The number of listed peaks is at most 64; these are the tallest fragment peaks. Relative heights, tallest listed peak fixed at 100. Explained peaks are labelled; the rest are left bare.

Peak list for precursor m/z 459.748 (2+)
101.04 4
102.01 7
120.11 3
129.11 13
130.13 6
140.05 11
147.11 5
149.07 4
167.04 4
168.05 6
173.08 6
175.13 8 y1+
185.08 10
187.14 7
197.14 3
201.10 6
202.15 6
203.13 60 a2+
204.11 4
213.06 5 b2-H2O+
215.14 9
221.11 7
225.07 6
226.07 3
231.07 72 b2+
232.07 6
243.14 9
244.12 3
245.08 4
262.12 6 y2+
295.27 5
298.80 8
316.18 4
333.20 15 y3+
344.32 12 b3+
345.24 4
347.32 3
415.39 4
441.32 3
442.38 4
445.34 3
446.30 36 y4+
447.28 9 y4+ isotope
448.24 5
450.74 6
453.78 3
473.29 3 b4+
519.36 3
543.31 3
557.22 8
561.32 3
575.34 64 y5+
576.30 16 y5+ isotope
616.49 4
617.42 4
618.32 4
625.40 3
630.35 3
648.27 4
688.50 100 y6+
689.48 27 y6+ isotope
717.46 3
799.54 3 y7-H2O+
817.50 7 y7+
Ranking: {"TEIELASR": "99%"}
PTMs: none; Molecular formula: C38H67N11O15; Calculated monoisotopic mass: 917.4818 Da; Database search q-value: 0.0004; Protein: Cytidine deaminase (Ccel_0578, B8I735); Residues: 2-9; Measured neutral mass: 917.481 Da; Residues whose order the peaks leave open: none

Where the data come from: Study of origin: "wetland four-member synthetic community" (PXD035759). Experimental condition: organism: Ruminiclostridium cellulolyticum + Desulfovibrio vulgaris + Methanospirillum hungatei + Methanosaeta concilii; strain: H10 + Hildenborough + JF-1 + GP6; material: cells (quad-culture cell pellet); medium: modified VM medium with 10 g/L cellulose. The sample was digested using trypsin. For these measurements the instrument was LTQ Orbitrap Elite and fragmentation was done by HCD. Fragments were measured at unit resolution, so match them within 0.5 m/z.